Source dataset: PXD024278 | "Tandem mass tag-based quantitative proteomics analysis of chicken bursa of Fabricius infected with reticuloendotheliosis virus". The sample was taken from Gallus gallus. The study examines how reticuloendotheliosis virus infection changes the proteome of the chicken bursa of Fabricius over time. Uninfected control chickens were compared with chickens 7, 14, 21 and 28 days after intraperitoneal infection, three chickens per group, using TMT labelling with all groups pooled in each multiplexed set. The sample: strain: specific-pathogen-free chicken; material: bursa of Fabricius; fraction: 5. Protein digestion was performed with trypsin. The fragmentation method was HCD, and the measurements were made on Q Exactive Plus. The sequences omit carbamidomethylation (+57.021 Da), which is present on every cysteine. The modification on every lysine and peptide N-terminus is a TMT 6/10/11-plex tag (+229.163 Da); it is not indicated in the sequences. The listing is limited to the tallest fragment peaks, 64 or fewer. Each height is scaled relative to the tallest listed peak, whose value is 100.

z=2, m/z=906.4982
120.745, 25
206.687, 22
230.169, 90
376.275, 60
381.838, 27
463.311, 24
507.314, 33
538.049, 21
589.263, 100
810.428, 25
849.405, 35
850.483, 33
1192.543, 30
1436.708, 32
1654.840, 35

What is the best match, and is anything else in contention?
- EDDIFLTELMK - 99%

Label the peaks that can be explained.
tag ion at 230.169 | y1 at 376.275 | y2 at 507.314 | b3 at 589.263 | b5 at 849.405 | y5 at 850.483 | b10 at 1436.708

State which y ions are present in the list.
y1, y2 and y5.

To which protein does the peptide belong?
Ankyrin repeat and FYVE domain containing 1 (ANKFY1, A0A8V1AMB3), residues 130 to 140.

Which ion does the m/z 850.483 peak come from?
The signal at m/z 850.483 is annotated y5: the last 5 residues (TELMK), charge 1+.

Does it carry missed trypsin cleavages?
Zero missed sites.